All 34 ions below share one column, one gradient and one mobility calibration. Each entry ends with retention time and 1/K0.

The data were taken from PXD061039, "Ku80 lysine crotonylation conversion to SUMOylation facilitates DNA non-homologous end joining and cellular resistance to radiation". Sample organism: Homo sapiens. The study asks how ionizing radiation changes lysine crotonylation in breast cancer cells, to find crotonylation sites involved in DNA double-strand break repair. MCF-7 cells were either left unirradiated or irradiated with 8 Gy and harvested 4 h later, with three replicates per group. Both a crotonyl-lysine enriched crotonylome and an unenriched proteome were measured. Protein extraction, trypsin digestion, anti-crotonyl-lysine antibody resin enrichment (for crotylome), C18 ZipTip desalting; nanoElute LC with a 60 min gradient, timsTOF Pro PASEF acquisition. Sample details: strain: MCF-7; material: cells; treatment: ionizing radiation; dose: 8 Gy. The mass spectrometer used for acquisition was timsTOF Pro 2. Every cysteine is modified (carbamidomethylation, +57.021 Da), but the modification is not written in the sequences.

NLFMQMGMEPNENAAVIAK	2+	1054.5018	60.8	1.227
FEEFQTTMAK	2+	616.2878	24.5	0.936
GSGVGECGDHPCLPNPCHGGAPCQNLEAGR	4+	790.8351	24.3	1.017
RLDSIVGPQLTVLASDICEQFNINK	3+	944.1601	82.6	1.026
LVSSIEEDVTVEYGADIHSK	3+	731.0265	63.3	0.933
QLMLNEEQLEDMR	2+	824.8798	47.3	1.071
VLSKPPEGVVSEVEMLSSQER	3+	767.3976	53.6	0.937
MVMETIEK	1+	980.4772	16.7	1.151
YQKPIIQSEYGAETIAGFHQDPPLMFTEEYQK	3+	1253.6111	62.4	1.185
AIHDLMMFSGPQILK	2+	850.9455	59.9	1.111
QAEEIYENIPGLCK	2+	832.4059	46.0	1.079
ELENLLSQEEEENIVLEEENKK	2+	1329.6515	55.2	1.348
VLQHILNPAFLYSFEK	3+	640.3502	67.7	0.860
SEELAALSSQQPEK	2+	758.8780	20.7	1.022
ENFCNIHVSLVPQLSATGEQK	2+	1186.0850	53.7	1.273
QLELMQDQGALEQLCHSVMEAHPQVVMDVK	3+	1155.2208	76.4	1.197
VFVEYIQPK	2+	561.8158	34.0	0.906
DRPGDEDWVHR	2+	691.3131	8.4	0.952
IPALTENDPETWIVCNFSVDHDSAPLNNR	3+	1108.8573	75.9	1.081
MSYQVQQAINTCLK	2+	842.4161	37.6	1.085
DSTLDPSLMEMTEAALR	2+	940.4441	77.9	1.139
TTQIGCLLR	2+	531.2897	28.3	0.865
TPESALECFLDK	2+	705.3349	56.7	0.964
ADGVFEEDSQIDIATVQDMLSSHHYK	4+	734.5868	69.3	0.927
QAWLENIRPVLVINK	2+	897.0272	60.4	1.169
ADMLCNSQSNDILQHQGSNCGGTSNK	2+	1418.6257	21.9	1.271
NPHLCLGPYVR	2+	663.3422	27.1	0.988
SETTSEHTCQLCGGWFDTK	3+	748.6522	31.5	0.898
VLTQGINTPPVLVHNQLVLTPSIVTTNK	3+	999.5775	68.0	1.101
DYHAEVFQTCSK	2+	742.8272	15.0	0.999
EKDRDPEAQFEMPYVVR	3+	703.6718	38.0	0.848
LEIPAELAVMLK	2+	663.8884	78.0	0.975
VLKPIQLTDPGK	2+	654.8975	23.2	0.983
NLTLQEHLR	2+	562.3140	14.4	0.904